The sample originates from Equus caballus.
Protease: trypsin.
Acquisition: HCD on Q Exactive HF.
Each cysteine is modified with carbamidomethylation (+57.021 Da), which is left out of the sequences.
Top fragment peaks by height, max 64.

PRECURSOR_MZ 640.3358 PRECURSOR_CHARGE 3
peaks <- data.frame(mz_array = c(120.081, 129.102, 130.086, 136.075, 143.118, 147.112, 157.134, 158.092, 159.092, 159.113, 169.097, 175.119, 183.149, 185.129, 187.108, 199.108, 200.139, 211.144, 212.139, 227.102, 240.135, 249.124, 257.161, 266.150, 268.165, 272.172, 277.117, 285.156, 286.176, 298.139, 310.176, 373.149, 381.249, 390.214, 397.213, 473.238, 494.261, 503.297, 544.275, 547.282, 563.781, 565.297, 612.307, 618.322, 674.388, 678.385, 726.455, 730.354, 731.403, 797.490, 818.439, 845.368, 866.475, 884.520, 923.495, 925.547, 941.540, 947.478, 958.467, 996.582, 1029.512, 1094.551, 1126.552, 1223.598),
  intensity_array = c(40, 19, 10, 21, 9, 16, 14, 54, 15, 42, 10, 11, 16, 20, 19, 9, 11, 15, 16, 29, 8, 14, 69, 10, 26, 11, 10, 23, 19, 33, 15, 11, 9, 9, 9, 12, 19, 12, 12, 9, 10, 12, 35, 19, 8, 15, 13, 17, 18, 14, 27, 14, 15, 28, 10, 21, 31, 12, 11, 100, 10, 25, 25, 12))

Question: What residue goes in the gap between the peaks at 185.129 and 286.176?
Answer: The interval measures 101.047 and matches threonine (T), residue mass 101.048.

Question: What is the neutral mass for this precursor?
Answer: 1917.986 Da, calculated as (m/z − 1.00728) × 3.

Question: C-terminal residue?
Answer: Lysine (K).

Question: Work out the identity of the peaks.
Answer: y10++ at 612.307; int. PEA at 298.139; b3-H2O at 268.165; y9 at 1126.552; imm. Y at 136.075; b2 at 185.129; b3 at 286.176; int. PPAID at 494.261; y1-H2O at 129.102; y5 at 730.354; y1 at 147.112; b7-H2O at 678.385; imm. W at 159.092; y2 at 310.176; a2 at 157.134; y10 at 1223.598; y3 at 473.238; y4 at 544.275; y7 at 958.467; int. DWA at 373.149; int. APP at 266.150; y1-NH3 at 130.086; y9++ at 563.781; b4-H2O at 381.249

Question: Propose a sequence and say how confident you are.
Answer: LATLPEAPPAIDWAYYK [99%]

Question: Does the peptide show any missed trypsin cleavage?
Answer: No missed sites.

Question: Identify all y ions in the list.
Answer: y1, y2, y3, y4, y5, y7, y9 and y10.

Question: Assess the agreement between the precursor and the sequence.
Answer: That is an error of -1.1 ppm, since the calculated m/z is 640.3365.